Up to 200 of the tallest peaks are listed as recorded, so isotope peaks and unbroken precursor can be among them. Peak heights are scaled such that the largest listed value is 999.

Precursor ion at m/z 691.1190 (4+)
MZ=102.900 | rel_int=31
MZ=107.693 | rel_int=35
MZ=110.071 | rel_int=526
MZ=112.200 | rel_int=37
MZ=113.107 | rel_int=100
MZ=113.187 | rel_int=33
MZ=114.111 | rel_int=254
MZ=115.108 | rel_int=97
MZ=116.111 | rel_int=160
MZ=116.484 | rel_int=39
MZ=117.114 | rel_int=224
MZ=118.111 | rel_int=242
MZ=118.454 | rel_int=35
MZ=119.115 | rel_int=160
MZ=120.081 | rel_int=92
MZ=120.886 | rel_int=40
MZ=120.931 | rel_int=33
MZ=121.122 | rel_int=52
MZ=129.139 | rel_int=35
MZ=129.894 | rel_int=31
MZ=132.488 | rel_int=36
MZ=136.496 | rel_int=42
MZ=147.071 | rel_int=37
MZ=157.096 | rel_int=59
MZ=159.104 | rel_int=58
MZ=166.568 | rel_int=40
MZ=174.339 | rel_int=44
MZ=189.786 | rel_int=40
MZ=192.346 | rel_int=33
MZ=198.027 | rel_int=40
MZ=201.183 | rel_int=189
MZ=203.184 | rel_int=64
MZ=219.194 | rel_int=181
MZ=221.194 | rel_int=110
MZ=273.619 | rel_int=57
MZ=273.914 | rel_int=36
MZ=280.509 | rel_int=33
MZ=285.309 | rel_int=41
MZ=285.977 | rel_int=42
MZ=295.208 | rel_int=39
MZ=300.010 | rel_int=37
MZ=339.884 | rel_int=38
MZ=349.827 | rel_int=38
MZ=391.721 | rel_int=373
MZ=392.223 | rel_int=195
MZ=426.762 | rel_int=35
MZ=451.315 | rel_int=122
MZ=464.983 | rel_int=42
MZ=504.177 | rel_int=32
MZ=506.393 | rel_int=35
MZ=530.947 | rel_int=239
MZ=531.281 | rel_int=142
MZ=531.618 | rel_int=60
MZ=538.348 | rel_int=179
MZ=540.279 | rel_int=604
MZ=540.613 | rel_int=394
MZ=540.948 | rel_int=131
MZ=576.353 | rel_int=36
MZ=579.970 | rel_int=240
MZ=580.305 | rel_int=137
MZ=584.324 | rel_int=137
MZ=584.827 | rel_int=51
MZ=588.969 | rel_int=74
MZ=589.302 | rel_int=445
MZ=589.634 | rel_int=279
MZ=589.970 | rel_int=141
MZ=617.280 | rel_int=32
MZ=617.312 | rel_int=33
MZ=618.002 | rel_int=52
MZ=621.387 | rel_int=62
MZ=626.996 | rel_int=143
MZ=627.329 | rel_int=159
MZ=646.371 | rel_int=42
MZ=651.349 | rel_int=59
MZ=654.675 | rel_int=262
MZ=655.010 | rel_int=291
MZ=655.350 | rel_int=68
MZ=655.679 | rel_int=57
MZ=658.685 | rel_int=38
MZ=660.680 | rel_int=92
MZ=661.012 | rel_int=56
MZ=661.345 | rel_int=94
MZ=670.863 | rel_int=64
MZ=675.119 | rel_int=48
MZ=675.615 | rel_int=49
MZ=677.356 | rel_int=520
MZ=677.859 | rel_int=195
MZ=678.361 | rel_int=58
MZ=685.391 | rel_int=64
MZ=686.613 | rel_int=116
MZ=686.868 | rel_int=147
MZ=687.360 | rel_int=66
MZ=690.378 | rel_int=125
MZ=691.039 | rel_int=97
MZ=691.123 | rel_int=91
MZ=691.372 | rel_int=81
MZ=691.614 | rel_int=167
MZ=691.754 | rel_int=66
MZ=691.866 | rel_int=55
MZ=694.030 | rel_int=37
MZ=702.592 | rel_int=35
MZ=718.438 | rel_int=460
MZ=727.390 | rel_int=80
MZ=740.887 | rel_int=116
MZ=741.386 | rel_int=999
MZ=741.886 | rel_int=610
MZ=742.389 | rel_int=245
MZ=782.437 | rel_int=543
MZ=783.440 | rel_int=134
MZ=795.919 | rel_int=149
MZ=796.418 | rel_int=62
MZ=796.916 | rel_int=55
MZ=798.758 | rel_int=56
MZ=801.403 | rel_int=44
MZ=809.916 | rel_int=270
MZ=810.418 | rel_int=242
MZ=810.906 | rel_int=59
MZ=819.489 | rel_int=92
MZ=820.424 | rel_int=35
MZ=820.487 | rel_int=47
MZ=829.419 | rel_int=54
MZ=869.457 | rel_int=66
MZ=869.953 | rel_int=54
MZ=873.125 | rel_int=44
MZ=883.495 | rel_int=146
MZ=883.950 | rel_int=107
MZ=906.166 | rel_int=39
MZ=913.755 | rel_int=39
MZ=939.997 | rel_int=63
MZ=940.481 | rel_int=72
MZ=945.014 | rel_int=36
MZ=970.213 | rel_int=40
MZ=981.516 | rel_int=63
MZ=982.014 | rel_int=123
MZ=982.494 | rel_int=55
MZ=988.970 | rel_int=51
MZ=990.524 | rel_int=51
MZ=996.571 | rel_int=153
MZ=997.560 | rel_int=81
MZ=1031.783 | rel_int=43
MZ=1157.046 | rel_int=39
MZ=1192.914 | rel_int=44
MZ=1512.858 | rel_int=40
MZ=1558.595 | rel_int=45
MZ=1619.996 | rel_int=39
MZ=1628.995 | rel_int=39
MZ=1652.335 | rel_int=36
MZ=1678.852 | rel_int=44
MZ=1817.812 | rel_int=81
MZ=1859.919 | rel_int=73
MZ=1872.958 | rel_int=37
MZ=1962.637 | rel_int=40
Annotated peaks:
y1+ +K[+304.2054] 451.315
y2+ +S 538.348
y3+ +M[+15.9949] 685.391
y4+ +P 782.437
y4++ 391.721
y5+ +T 883.495
y6+ +L 996.571
b5++ 584.324
b7++ +AD 677.356
b8++ +Q 741.386
b9++ +H 809.916
b9+++ 540.279
b10+++ +F 589.302
b11++ +L 939.997
b11+++ 626.996
b12++ +T 990.524
b12+++ 660.680
y3-CH4SO+ 621.387
y4-CH4SO+ 718.438
y5-CH4SO+ 819.489
b9-NH3++ 801.403
b12-H2O++ 981.516
b12-NH3++ 982.014
precursor-CH4SO++++ 675.119
precursor-H2O++++ 686.613
precursor-NH3++++ 686.868
precursor++++ 691.123
immonium H 110.071
reporter ion 113.107
reporter ion 114.111
reporter ion 115.108
reporter ion 116.111
reporter ion 117.114
reporter ion 118.111
reporter ion 119.115
reporter ion 121.122
y4++ 13C 392.223
b9+++ 13C 540.613
b9+++ 13C2 540.948
b5++ 13C 584.827
b10+++ 13C 589.634
b10+++ 13C2 589.970
b11+++ 13C 627.329
b12+++ 13C 661.012
b12+++ 13C2 661.345
b7++ 13C 677.859
b7++ 13C2 678.361
precursor++++ 13C 691.372
precursor++++ 13C2 691.614
precursor++++ 13C3 691.866
b8++ 13C 741.886
b8++ 13C2 742.389
y4+ 13C 783.440
b9++ 13C 810.418
b9++ 13C2 810.906
y5-CH4SO+ 13C 820.487
y6+ 13C 997.560
Top hit: [+304.2054]-GK[+304.2054]EEDADQHFLTPM[+15.9949]SK[+304.2054] (prob. 98%)
Elemental formula: C99[13C]21H193N30[15N]3O38S | Error: -1.9 ppm | Share of listed intensity explained: 65% | Bonds covered: 10 of 15

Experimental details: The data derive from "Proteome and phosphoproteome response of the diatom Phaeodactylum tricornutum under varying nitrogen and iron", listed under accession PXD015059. Organism of origin: Phaeodactylum tricornutum. Recorded for this sample: material: cells; fraction: fraction 1. The mass spectrometer was LTQ Orbitrap Velos.